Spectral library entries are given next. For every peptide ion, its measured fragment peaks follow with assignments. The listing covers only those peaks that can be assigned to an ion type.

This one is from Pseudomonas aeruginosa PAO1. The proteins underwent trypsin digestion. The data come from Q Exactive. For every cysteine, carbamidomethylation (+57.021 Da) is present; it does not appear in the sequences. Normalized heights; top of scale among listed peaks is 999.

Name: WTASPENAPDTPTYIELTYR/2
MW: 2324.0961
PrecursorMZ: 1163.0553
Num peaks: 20
175.119 45 y1
227.102 47 int. PE
341.147 58 int. PEN
412.183 105 int. PENA
428.196 38 b4-H2O
439.231 28 y3
552.316 39 y4
681.355 94 y5
769.316 53 b7-NH3
839.362 44 b8-H2O
840.348 39 b8-NH3
857.365 32 b8
940.457 45 y16^2
1155.602 258 y9
1256.637 203 y10
1371.692 46 y11
1468.732 999 y12
1539.776 207 y13
1653.814 126 y14
1879.925 196 y16
Probability correct: 99%

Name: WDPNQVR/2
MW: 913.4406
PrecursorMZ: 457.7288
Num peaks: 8
70.066 805 imm(P)
72.082 690 imm(V)
159.092 386 imm(W)
175.120 516 y1
302.115 96 b2
307.175 496 y5^2
516.289 157 y4
613.344 999 y5
Probability correct: 95%